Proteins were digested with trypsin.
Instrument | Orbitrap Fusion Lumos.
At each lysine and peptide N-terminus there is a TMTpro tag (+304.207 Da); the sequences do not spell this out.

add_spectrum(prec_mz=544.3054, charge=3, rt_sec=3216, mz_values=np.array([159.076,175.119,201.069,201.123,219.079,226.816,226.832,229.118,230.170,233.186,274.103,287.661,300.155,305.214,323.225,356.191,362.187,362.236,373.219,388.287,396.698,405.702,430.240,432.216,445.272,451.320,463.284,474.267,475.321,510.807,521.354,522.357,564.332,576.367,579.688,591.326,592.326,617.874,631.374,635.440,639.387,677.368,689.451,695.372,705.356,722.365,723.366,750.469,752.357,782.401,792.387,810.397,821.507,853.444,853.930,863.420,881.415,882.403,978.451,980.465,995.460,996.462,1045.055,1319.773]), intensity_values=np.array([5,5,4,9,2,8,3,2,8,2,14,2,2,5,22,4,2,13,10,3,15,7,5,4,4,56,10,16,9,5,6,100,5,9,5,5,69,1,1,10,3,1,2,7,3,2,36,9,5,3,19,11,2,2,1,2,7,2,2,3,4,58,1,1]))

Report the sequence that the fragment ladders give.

Precursor m/z 544.3054 at 3+ works out to 1629.894 Da neutral mass.

y ladder, read from the C-terminal end, beginning with water plus a proton (19.018):
y1 451.320: +432.302 = K(+304.21)
y2 522.357: +71.037 = A
y3 635.440: +113.083 = L/I
y4 750.469: +115.029 = D
y5 821.507: +71.038 = A
From the end of the y ladder to the whole peptide (MH+): 809.39 = residues not identified by this step

The b series goes from the N-terminus, and its starting value is a proton (1.007):
b1 362.236: +361.229 = G with the terminal +304.21
b2 463.284: +101.048 = T
b3 592.326: +129.042 = E
b4 723.366: +131.040 = M
b5 810.397: +87.031 = S
b(n) 996.462: +186.065 = maybe W, or A + D, or E + G; order not shown
The last b ion falls 616.43 short of MH+ minus water, which corresponds to residues not identified by this step

Assigned peptide GTEMSADIAK, theoretical mass 1629.889 Da. Caveat: nothing in these steps tells L from I.

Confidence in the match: almost certain
Identified fragments: 451.320 (y1 +K), 522.357 (y2 +A), 635.440 (y3 +I), 750.469 (y4 +D), 821.507 (y5 +A), 362.236 (b1 +G), 463.284 (b2 +T), 592.326 (b3 +E), 723.366 (b4 +M), 810.397 (b5 +S), 996.462 (b7 +AD), 445.272 (b2-18), 705.356 (b4-18), 792.387 (b5-18), 863.420 (b6-18), 978.451 (b7-18), 564.332 (a3), 695.372 (a4), 782.401 (a5), 159.076 (internal SA), 201.069 (internal MS-18), 201.123 (internal DI-28), 219.079 (internal MS), 229.118 (internal DI), 274.103 (internal SAD), 300.155 (internal ADI), 305.214 (whole tag)